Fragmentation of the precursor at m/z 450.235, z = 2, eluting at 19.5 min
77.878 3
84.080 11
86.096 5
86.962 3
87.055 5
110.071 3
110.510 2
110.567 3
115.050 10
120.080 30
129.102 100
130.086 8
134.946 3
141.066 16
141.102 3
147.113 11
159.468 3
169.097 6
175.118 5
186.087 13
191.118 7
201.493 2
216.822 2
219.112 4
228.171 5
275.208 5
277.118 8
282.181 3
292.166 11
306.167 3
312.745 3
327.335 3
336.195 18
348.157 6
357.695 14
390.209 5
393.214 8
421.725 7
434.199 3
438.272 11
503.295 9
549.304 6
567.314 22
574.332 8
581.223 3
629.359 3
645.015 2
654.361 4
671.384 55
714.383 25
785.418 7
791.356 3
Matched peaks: imm. K-17 84.080; a2 87.055; b2 115.050; imm. F 120.080; y1-18 129.102; y1-17 130.086; y1 147.113; b3 186.087; y2 275.208; int. AFE 348.157; y5^2+ 357.695; y6^2+ 393.214; y7^2+ 421.725; y3 438.272; y4-18 549.304; y4 567.314; y5 714.383; y6 785.418
Peptide candidates:
1. GGAFEYKK (confidence 0.99)
Mods: none | Calculated mass: 898.4549 Da | Bonds covered: 7 of 7 | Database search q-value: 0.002 | Observed mass: 898.455 Da | Stretches of unproven order: none

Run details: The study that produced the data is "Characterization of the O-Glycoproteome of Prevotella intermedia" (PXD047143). Derived from Prevotella intermedia ATCC 25611 = DSM 20706. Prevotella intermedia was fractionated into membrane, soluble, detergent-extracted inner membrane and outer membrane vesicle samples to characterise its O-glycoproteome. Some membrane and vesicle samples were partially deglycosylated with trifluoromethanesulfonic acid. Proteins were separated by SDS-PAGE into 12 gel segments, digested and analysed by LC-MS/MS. Experimental condition: strain: ATCC 25611. Digestion enzyme: trypsin. Instrument = Orbitrap Fusion Lumos.